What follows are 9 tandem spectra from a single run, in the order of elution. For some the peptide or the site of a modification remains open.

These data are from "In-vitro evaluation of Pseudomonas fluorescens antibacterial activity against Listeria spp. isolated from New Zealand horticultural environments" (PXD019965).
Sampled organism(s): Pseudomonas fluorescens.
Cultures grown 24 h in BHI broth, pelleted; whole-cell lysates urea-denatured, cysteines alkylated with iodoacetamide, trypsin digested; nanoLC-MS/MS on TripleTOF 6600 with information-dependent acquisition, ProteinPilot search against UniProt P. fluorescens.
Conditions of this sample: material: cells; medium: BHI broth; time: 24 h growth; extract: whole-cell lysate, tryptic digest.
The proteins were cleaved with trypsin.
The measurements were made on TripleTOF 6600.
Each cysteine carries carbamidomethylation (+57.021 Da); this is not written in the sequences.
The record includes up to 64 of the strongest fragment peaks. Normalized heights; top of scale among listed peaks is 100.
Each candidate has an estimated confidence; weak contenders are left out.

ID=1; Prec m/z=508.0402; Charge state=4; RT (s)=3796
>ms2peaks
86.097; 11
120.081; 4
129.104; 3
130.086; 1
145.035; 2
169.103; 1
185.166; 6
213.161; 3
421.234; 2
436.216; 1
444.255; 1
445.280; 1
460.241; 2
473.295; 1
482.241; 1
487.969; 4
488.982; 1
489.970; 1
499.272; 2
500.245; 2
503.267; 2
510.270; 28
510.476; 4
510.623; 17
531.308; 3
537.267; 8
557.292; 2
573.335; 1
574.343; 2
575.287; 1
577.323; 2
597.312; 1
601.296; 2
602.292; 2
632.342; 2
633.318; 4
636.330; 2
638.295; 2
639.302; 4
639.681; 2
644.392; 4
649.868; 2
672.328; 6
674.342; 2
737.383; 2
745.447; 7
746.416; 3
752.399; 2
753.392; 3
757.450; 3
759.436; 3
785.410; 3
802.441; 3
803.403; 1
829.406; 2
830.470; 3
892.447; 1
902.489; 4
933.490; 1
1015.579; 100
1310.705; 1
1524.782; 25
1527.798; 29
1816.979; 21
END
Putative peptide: IVFNQDKEGIKAIAVNAAK
Match confidence: 60%
Peak identities: 86.097 [imm. L/I] | 120.081 [imm. F] | 129.104 [y1-H2O] | 130.086 [y1-NH3] | 185.166 [a2] | 213.161 [b2] | 573.335 [y6] | 757.450 [y8] | 1816.979 [y17]

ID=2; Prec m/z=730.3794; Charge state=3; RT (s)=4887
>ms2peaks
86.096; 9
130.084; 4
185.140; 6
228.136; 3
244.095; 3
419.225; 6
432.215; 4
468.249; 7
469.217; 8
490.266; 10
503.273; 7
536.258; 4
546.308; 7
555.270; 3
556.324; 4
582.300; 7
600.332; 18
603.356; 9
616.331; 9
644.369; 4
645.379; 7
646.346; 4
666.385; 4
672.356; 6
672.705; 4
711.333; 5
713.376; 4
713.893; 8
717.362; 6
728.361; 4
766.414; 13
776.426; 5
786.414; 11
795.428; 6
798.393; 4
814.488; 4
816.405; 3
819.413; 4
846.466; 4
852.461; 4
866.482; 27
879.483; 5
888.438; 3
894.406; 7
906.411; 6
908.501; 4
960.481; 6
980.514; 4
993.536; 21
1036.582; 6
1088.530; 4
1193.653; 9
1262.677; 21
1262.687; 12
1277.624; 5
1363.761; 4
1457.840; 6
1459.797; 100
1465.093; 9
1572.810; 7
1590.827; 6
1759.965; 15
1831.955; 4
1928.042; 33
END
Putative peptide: SSSPAGLEPTPEAVHLLAEAGR
Match confidence: 90%
Calculated monoisotopic mass: 2188.1124 Da
Error: +1.8 ppm
Cleavages seen: 9 of 21
Peak identities: 86.096 [imm. L/I] | 244.095 [b3-H2O] | 432.215 [y4] | 468.249 [int PAGLE] | 582.300 [b7-H2O] | 616.331 [y6] | 672.356 [y20+++] | 711.333 [b8-H2O] | 786.414 [y15-H2O++] | 795.428 [y15++] | 866.482 [y8] | 1036.582 [y10] | 1262.687 [y12] | 1572.810 [y15-NH3] | 1759.965 [y17] | 1928.042 [y19]
Another precursor seems to contribute: QKWIDQAQSLNLYIAGASGK/3 at m/z 731.06, with 419.225 [y5] | 556.324 [b4] | 766.414 [y8] | 993.536 [y10] | 1193.653 [y12]

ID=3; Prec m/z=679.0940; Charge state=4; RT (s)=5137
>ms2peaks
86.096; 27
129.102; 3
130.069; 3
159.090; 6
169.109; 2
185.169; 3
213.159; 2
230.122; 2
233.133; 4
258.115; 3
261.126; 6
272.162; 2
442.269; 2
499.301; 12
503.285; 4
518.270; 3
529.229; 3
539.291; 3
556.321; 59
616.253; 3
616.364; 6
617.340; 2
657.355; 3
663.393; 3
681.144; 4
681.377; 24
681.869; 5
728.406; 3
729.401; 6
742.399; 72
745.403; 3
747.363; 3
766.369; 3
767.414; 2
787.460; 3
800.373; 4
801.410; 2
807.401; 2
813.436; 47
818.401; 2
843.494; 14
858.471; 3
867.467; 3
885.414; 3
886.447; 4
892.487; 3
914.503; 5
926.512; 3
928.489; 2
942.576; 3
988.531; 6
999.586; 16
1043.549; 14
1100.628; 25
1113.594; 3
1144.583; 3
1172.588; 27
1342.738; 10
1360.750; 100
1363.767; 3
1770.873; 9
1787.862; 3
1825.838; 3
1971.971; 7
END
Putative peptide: SPVDRFIVEEPSTQDSIAWGPINR
Match confidence: 90%
Calculated monoisotopic mass: 2712.3507 Da
Error: -1.4 ppm
Cleavages seen: 8 of 23
Peak identities: 86.096 [imm. L/I] | 159.090 [imm. W] | 213.159 [int IV] | 272.162 [int SIA] | 499.301 [y4] | 518.270 [int VDRF] | 539.291 [y5-NH3] | 556.321 [y5] | 616.253 [int PSTQDS] | 728.406 [int PVDRFI] | 742.399 [y6] | 813.436 [y7] | 885.414 [b16-H2O++] | 914.503 [b8] | 926.512 [y8] | 1043.549 [b9] | 1172.588 [b10] | 1787.862 [b16] | 1971.971 [b18]

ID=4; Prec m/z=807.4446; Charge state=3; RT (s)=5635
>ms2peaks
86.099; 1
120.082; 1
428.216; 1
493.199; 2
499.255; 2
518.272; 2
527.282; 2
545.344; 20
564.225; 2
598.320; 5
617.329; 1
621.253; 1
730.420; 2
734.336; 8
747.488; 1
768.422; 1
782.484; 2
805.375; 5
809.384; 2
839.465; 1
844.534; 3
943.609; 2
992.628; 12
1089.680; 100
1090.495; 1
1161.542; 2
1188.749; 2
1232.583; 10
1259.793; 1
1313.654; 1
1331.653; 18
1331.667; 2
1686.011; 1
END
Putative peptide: SEFEAGIAPTSAAVPPLARPIVVGA
Match confidence: 90%
Calculated monoisotopic mass: 2419.3111 Da
Error: +0.4 ppm
Cleavages seen: 10 of 24
Peak identities: 120.082 [imm. F] | 428.216 [int PTSAA] | 493.199 [b4] | 527.282 [int PTSAAV] | 545.344 [y11++] | 564.225 [b5] | 621.253 [b6] | 734.336 [b7] | 782.484 [y8] | 805.375 [b8] | 992.628 [y10] | 1089.680 [y11] | 1161.542 [b12] | 1188.749 [y12] | 1232.583 [b13] | 1259.793 [y13] | 1331.653 [b14]

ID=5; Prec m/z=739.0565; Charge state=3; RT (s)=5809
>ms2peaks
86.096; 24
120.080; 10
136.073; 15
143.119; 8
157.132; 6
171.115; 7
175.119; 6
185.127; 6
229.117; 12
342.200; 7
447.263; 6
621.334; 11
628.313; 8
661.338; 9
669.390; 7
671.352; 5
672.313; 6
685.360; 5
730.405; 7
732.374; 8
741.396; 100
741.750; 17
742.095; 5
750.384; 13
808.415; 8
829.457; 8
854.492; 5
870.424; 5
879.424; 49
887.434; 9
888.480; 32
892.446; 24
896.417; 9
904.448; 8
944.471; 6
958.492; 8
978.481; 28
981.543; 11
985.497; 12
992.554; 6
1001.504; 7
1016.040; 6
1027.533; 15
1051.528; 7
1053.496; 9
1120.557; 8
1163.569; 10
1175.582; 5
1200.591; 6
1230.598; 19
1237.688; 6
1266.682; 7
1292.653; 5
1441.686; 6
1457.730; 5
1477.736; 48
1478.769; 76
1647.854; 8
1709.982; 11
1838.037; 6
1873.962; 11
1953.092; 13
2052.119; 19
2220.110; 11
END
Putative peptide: DLLNLLKNQGQVEEFDAIR
Match confidence: 90%
Calculated monoisotopic mass: 2214.1644 Da
Error: -7.6 ppm
Cleavages seen: 8 of 18
Peak identities: 86.096 [imm. L/I] | 120.080 [imm. F] | 175.119 [y1] | 229.117 [b2] | 342.200 [b3] | 621.334 [y5] | 732.374 [y6-H2O] | 750.384 [y6] | 879.424 [y7] | 978.481 [y8] | 1163.569 [y10] | 1237.688 [b11] | 1873.962 [y16]

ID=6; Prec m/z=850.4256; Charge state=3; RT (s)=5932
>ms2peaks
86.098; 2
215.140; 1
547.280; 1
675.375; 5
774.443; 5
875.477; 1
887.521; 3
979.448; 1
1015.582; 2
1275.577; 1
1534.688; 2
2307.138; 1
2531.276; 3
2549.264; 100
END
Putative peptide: EIELEDRFENMGAQLVKDVASR
Match confidence: 90%
Calculated monoisotopic mass: 2548.2592 Da
Error: -1.6 ppm
Cleavages seen: 7 of 21
Peak identities: 86.098 [imm. L/I] | 215.140 [a2] | 547.280 [y5] | 675.375 [y6] | 774.443 [y7] | 887.521 [y8] | 1015.582 [y9] | 1275.577 [b10] | 1534.688 [b13] | 2307.138 [y20] | 2549.264 [precursor]

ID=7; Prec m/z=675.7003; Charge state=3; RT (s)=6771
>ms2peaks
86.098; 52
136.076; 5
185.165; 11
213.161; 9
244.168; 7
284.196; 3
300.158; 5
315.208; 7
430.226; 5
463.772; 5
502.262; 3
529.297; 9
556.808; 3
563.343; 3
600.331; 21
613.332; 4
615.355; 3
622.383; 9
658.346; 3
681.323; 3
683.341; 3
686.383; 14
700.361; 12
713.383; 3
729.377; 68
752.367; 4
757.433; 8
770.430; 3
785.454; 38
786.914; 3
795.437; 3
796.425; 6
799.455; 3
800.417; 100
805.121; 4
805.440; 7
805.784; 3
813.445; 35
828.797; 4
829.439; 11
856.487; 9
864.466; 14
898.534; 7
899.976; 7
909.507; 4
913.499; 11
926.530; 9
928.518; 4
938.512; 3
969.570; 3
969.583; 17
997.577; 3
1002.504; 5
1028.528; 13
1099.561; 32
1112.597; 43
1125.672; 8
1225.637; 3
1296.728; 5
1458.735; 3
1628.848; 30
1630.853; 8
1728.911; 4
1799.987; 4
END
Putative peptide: LRTLAYHAADALPLSQER
Match confidence: 60%
Peak identities: 86.098 [imm. L/I] | 136.076 [imm. Y] | 300.158 [int DAL] | 463.772 [b8++] | 556.808 [b10++] | 729.377 [y6] | 898.534 [a8] | 909.507 [b8-NH3] | 913.499 [y8] | 926.530 [b8] | 969.570 [a9] | 997.577 [b9] | 1028.528 [y9] | 1099.561 [y10] | 1112.597 [b10] | 1296.728 [b12]

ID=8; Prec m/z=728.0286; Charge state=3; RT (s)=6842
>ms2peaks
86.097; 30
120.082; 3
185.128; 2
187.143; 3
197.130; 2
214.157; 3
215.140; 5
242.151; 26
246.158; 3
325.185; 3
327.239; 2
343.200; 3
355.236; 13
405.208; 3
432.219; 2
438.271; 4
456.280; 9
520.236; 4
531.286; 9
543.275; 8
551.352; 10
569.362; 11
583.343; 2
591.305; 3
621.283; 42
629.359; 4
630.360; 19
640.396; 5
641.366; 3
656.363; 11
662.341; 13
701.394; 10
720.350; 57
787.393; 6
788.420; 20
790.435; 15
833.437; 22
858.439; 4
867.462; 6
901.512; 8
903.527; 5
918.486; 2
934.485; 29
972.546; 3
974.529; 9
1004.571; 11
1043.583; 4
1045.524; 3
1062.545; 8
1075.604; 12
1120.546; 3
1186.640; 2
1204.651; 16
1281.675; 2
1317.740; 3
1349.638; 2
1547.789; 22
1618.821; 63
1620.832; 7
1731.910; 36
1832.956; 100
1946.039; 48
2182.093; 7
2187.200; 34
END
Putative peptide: TAQEILMADFQTLVTDTER
Match confidence: 99%
Calculated monoisotopic mass: 2181.0623 Da
Error: +0.7 ppm
Cleavages seen: 11 of 18
Peak identities: 86.097 [imm. L/I] | 120.082 [imm. F] | 325.185 [int QTL-H2O] | 343.200 [int QTL] | 405.208 [y3] | 520.236 [y4] | 543.275 [b5] | 621.283 [y5] | 656.363 [b6] | 720.350 [y6] | 787.393 [b7] | 833.437 [y7] | 858.439 [b8] | 934.485 [y8] | 1045.524 [y9-NH3] | 1062.545 [y9] | 1120.546 [b10] | 1349.638 [b12]

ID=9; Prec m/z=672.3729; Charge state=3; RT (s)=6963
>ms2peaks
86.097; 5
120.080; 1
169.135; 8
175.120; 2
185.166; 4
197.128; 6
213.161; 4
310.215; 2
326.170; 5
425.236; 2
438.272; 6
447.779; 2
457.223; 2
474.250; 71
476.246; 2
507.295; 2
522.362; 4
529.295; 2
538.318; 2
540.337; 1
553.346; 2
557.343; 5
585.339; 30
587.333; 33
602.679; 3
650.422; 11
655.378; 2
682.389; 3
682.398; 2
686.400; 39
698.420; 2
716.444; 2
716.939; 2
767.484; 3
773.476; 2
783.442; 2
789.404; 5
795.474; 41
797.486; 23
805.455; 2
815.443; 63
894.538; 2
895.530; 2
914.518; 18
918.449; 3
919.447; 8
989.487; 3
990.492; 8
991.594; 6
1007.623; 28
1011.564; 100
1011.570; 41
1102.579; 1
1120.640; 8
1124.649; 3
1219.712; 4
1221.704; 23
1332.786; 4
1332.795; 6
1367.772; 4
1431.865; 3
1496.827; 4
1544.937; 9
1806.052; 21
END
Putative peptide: ASASLVISALIAEGDTLIDR
Match confidence: 90%
Calculated monoisotopic mass: 2014.0946 Da
Error: +1.1 ppm
Cleavages seen: 6 of 19
Peak identities: 86.097 [imm. L/I] | 175.120 [y1] | 529.295 [b6] | 789.404 [y7] | 895.530 [b10-H2O] | 918.449 [y8] | 989.487 [y9] | 1102.579 [y10]